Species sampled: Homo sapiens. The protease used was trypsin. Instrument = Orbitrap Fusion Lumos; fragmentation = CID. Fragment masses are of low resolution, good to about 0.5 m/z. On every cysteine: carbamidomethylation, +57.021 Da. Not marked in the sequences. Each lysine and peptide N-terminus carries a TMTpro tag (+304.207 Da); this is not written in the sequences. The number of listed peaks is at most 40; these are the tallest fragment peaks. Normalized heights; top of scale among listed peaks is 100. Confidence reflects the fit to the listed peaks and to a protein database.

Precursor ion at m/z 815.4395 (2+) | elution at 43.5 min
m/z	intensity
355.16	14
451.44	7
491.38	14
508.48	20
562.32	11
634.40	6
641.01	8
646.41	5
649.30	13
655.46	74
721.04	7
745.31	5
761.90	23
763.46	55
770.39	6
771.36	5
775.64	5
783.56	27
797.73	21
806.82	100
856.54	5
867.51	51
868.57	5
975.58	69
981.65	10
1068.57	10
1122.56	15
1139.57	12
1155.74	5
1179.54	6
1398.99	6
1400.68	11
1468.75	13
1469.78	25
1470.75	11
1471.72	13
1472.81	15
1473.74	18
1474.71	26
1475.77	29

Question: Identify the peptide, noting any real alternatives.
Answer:
- GEASNPDFGK, probability 0.99

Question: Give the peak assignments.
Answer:
y1+: 451.44
y2+: 508.48
b3+: 562.32
b4+: 649.30
y3+: 655.46
b5-H2O+: 745.31
b5+: 763.46
y4+: 770.39
p-H2O++: 806.82
y5+: 867.51
y5+ isotope: 868.57
b7+: 975.58
y6+: 981.65
y7+: 1068.57
b8+: 1122.56
y8+: 1139.57
b9+: 1179.54

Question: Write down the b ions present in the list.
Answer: b3, b4, b5, b7, b8 and b9.

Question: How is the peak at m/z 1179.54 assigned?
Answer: What appears at m/z 1179.54 is b9+, namely the first 9 residues (GEASNPDFG), charge 1+.

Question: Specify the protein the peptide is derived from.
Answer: Solute carrier organic anion transporter family member 4A1 (SLCO4A1, Q96BD0), residues 358 to 367.

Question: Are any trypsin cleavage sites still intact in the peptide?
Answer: None present.